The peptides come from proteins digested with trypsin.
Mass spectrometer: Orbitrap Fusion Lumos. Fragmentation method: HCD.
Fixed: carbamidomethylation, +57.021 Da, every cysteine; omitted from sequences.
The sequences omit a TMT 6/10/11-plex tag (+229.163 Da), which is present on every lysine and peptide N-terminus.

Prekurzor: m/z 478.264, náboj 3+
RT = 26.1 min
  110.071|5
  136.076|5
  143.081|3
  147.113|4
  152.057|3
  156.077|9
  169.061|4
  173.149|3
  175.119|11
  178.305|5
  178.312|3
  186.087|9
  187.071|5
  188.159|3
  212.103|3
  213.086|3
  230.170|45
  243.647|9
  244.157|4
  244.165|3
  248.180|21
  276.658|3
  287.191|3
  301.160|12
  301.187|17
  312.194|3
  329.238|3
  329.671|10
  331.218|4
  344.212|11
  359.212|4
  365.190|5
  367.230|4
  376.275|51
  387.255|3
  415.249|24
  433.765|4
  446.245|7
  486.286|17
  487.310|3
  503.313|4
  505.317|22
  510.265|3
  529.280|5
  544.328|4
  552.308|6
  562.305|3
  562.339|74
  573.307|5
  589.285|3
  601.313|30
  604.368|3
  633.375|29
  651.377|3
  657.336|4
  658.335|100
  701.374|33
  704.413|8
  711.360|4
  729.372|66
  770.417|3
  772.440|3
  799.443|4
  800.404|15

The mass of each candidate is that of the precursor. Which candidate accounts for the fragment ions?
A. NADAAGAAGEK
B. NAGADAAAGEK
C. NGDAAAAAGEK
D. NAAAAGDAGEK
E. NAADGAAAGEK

The answer is E. Per candidate, the matched b and y ions number 10 for A, 10 for B, 9 for C, 8 for D and 12 for E.

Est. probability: 99%
Ion assignments: 658.335 -> b5; 562.339 -> y3; 729.372 -> b6; 376.275 -> y1; 230.170 -> tag ion; 701.374 -> a6; 601.313 -> b4; 633.375 -> y4; 415.249 -> b2; 505.317 -> y2; 486.286 -> b3; 800.404 -> b7; 344.212 -> b1; 704.413 -> y5; 187.071 -> internal-AD; 544.328 -> y3-18; 244.157 -> y2-18^2; 711.360 -> b6-18; 387.255 -> a2; 487.310 -> y2-18; 143.081 -> internal-AA